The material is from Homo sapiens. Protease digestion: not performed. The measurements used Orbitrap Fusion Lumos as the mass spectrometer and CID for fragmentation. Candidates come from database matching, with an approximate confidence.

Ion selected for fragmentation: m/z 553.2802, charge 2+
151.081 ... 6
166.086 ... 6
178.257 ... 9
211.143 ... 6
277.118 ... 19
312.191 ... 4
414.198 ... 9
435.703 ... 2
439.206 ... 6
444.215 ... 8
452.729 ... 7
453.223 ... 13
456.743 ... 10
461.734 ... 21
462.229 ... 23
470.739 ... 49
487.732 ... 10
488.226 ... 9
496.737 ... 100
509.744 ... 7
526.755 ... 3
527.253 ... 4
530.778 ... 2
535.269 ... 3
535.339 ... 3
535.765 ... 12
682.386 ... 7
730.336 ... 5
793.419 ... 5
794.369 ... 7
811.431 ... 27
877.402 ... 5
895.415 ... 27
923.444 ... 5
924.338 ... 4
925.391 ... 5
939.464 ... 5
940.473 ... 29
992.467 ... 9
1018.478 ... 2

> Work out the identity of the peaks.
166.09 y1, 211.14 b2, 277.12 y2-H2O, 312.19 b3, 439.21 y7-H2O^2, 461.73 b8-H2O^2, 462.23 b8-NH3^2, 470.74 b8^2, 487.73 y8-H2O^2, 488.23 y8-NH3^2, 496.74 y8^2, 682.39 b6, 793.42 b7-H2O, 794.37 y6, 811.43 b7, 877.40 y7-H2O, 895.42 y7, 923.44 b8-NH3, 940.47 b8, 992.47 y8

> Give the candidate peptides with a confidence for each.
* LPTKQNEEF, probability 0.99

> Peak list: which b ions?
b2, b3, b6, b7 and b8.